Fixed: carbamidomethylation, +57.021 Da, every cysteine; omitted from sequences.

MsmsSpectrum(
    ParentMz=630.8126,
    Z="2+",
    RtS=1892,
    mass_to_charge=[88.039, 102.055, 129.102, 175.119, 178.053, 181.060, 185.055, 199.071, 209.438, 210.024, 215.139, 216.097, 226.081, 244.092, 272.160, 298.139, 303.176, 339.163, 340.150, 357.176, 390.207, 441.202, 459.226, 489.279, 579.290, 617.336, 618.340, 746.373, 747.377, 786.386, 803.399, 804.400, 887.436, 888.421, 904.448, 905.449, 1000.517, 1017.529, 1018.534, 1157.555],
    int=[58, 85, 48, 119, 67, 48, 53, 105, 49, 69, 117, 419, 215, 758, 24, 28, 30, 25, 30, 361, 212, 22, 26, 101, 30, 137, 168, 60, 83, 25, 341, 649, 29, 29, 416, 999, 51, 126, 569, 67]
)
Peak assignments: 244.092 -> b2 | 216.097 -> a2 | 904.448 -> y8 | 357.176 -> b3 | 803.399 -> y7 | 226.081 -> b2-18 | 390.207 -> y3 | 617.336 -> y5 | 1017.529 -> y9 | 175.119 -> y1 | 215.139 -> LT internal | 489.279 -> y4 | 102.055 -> imm. E | 746.373 -> y6 | 303.176 -> y2 | 340.150 -> b3-17 | 339.163 -> b3-18 | 272.160 -> LTG internal
ID: NELTGEQVSQR (high, 99%)
PTMs: none
Chemical formula: C50H85N17O21
Precursor mass error: +0.0 ppm
Bond coverage: 9 of 10
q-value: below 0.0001
Precursor neutral mass: 1259.611 Da
Residues the ladder does not order: N1-E2

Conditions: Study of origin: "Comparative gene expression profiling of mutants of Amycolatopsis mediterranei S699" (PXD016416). Origin (species): Amycolatopsis mediterranei S699. The sample: material: cells. enzyme=trypsin. Source instrument: Q Exactive.